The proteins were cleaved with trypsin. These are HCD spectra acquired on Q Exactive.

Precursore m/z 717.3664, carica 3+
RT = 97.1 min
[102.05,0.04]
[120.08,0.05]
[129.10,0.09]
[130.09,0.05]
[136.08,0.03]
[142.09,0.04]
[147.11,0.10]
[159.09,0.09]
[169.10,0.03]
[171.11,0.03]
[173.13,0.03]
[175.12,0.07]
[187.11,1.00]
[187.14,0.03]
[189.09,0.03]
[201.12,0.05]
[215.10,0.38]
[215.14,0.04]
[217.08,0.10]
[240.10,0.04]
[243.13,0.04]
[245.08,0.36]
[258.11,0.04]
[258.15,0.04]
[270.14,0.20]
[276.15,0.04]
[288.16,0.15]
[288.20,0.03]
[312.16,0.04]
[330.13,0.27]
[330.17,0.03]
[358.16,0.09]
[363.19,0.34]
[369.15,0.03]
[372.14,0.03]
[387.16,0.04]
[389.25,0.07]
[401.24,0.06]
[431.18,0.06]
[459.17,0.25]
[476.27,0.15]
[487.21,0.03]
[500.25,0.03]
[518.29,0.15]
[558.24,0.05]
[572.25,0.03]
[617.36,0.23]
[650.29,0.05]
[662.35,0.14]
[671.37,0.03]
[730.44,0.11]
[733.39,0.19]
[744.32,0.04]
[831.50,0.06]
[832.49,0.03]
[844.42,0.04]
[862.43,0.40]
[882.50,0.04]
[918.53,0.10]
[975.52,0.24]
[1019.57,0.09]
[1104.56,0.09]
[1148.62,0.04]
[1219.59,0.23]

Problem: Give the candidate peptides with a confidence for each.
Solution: SSLLSEEQQETSTLVETIR
Chance of being right: 0.99

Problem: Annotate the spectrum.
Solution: 617.36 -> y_5, 270.14 -> b_3-18, 288.16 -> b_3, 518.29 -> y_4, 730.44 -> y_6, 918.53 -> y_8, 1019.57 -> y_9, 389.25 -> y_3, 175.12 -> y_1, 831.50 -> y_7, 401.24 -> b_4, 1148.62 -> y_10, 102.05 -> E immonium, 288.20 -> y_2
Likely interfering peptide: DVDEIEAWISEK (2+), giving 147.11 -> y_1, 215.10 -> b_2, 276.15 -> y_2, 330.13 -> b_3, 363.19 -> y_3, 459.17 -> b_4, 476.27 -> y_4, 572.25 -> b_5, 662.35 -> y_5, 733.39 -> y_6, 862.43 -> y_7, 975.52 -> y_8, 1104.56 -> y_9, 1219.59 -> y_10